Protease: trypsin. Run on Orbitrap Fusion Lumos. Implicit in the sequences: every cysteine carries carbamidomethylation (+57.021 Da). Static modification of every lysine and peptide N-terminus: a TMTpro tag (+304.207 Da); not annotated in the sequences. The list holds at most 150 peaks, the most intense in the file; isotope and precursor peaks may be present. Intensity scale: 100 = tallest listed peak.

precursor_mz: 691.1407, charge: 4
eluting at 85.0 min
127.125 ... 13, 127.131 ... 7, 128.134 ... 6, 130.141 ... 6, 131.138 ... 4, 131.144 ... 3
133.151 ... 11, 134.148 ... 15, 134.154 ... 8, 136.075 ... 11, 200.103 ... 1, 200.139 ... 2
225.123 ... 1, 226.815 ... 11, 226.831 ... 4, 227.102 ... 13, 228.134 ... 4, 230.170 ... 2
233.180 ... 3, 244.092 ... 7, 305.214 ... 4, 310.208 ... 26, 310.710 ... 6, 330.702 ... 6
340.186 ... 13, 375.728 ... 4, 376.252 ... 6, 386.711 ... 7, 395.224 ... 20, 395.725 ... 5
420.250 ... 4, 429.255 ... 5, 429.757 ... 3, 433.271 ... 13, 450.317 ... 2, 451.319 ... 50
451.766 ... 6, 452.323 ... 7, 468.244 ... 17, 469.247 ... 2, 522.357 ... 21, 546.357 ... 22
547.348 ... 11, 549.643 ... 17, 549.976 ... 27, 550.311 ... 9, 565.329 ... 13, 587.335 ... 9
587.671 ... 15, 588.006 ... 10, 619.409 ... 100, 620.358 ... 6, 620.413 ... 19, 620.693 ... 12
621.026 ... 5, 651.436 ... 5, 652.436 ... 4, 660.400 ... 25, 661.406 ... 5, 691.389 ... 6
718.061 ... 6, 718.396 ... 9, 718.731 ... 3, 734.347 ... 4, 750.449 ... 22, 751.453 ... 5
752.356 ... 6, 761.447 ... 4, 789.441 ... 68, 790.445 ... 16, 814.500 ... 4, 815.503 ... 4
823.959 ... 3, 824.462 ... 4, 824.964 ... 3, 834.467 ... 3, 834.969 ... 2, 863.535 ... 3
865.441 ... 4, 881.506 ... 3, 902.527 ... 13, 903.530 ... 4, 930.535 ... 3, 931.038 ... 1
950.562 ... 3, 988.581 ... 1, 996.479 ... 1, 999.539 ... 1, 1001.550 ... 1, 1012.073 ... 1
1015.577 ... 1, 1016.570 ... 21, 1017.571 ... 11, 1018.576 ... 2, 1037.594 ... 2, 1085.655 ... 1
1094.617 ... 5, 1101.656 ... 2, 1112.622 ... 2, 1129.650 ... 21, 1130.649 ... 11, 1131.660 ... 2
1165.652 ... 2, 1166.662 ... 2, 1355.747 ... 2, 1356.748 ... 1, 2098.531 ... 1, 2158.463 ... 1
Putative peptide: AGLNEINLPELQAGSSIMPAK
Estimated confidence: very strong
Modifications: only the fixed ones; Chemical formula: C109[13C]14H207N27[15N]4O37S; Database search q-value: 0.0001; Neutral mass: 2760.534 Da; Stretches of unproven order: P9-E10, L11-Q12
Ion assignments:
127.125,reporter ion
127.131,reporter ion
128.134,reporter ion
130.141,reporter ion
131.138,reporter ion
131.144,reporter ion
133.151,reporter ion
134.148,reporter ion
134.154,reporter ion
200.103,internal-QA
200.139,internal-LN-CO
227.102,internal-PE
228.134,internal-LN
244.092,internal-NE
305.214,cleaved tag
310.208,y3²⁺
310.710,y3²⁺ M+1
340.186,internal-LPE
375.728,y4²⁺
376.252,b1
433.271,b2
451.319,y1
452.323,y1 M+1
468.244,internal-PELQ
469.247,internal-PELQ M+1
522.357,y2
546.357,b3
619.409,y3
620.413,y3 M+1
660.400,b4
661.406,b4 M+1
750.449,y4
751.453,y4 M+1
761.447,a5
789.441,b5
790.445,b5 M+1
863.535,y5
902.527,b6
903.530,b6 M+1
950.562,y6
999.539,b7-NH3
1016.570,b7
1017.571,b7 M+1
1018.576,b7 M+2
1037.594,y7
1094.617,y8
1101.656,a8
1112.622,b8-NH3
1129.650,b8
1130.649,b8 M+1
1131.660,b8 M+2
1165.652,y9
1166.662,y9 M+1
1355.747,b10
1356.748,b10 M+1